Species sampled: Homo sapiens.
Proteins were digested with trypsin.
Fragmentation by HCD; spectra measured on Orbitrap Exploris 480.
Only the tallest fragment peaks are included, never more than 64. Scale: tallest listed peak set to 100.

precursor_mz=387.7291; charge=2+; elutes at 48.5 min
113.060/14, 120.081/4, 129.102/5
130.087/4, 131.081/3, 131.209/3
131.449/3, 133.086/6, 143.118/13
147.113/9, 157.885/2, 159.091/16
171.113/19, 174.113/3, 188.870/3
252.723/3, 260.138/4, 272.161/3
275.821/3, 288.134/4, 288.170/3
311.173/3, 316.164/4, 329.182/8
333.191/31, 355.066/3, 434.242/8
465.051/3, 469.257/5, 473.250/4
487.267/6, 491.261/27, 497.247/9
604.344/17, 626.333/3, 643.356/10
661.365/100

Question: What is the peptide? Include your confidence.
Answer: IGLGTWK
Reliability: very strong, 99%

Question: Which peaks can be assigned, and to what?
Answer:
y(1): 147.11
y(2): 333.19
y(3): 434.24
y(4): 491.26
y(5): 604.34
y(6): 661.37
b(2): 171.11
y(1)-H2O: 129.10
y(1)-NH3: 130.09
y(2)-NH3: 316.16
y(4)-H2O: 473.25
y(6)-H2O: 643.36
a(2): 143.12
internal TW-CO: 260.14
internal LGT: 272.16
internal TW: 288.13
internal GLGT: 329.18
imm(W): 159.09